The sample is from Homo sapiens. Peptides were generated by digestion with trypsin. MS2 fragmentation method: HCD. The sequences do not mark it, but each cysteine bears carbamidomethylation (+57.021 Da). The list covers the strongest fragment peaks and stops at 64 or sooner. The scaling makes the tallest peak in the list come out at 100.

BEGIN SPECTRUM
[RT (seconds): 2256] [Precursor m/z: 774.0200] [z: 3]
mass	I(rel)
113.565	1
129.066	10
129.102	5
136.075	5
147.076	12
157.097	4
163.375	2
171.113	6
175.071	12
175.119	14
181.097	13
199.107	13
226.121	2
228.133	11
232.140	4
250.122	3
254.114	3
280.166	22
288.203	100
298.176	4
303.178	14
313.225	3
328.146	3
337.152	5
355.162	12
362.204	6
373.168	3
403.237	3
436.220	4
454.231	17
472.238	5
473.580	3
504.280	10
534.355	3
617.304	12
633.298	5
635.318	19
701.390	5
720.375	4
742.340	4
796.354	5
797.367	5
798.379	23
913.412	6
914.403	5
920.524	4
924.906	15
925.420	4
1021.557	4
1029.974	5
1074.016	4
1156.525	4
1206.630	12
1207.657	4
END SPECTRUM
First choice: SSPTVYNSPTDKEDYMTDLR isolated at M+1
Chance of being right: 0.75
Other candidates: SSPTVYN[Deamidated]SPTDKEDYMTDLR 0.15
A deamidated peptide is hard to tell from a heavier isotope of the unmodified one.
Protein: Transmembrane protein 209 (TMEM209, Q96SK2)
Residues: 221-240
Protein's organism: Homo sapiens
Observed mass: 2319.038 Da (M+1 peak)
Fragment matches for the leading candidate: 136.08 = Imm-Y; 147.08 = a2; 171.11 = int PT-CO; 175.07 = b2; 175.12 = y1; 181.10 = int PT-H2O; 199.11 = int PT; 254.11 = b3-H2O; 280.17 = int PTV-H2O; 288.20 = y2; 298.18 = int PTV; 355.16 = b4-H2O; 373.17 = b4; 403.24 = y3; 454.23 = b5-H2O; 472.24 = b5; 504.28 = y4; 617.30 = b6-H2O; 635.32 = y5; 742.34 = y12++; 798.38 = y6; 913.41 = y7